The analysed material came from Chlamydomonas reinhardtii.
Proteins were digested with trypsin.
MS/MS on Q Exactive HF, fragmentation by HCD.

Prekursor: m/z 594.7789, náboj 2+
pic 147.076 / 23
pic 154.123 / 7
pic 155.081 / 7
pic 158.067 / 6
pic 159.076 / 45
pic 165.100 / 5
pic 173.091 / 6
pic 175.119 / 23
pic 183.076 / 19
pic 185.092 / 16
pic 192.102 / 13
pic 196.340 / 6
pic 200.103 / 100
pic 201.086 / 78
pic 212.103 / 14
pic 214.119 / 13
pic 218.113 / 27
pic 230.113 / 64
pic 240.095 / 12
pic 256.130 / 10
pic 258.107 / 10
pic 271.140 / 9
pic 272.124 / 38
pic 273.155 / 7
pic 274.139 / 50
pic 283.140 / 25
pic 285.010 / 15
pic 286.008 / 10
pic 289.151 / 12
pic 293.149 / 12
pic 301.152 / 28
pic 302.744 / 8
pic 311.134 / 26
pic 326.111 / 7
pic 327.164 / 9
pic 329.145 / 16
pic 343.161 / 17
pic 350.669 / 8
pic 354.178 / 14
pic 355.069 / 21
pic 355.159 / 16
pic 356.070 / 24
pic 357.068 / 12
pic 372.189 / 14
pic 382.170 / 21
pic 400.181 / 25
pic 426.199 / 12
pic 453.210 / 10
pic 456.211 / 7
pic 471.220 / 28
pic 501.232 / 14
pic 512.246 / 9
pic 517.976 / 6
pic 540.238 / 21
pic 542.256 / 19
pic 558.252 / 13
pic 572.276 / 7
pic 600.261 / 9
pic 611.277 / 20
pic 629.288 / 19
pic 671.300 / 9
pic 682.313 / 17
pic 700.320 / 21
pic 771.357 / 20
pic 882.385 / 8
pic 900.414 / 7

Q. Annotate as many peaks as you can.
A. 159.076: b2+, 200.103: y2-H2O+, 201.086: y2-NH3+, 212.103: b3-H2O+, 214.119: int. AAA, 218.113: y2+, 230.113: b3+, 258.107: int. AEG, 271.140: y3-H2O+, 272.124: y3-NH3+, 273.155: a4+, 283.140: b4-H2O+, 289.151: y3+, 301.152: b4+, 311.134: int. EAQ-H2O, 329.145: int. EAQ, 343.161: int. AAAE, 354.178: b5-H2O+, 372.189: b5+, 400.181: y4-H2O+, 471.220: y5-H2O+, 501.232: b6+, 540.238: b7-H2O+, 542.256: y6-H2O+, 558.252: b7+, 611.277: b8-H2O+, 629.288: b8+, 671.300: y8-NH3+, 682.313: b9-H2O+, 700.320: b9+, 771.357: b10+, 882.385: b11-H2O+, 900.414: b11+

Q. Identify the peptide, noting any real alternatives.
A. SAAAAEGAAAEAQA
Confidence in the match: near certain, 99%

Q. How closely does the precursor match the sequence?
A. The m/z calculates to 594.7782, so the error is +1.2 ppm.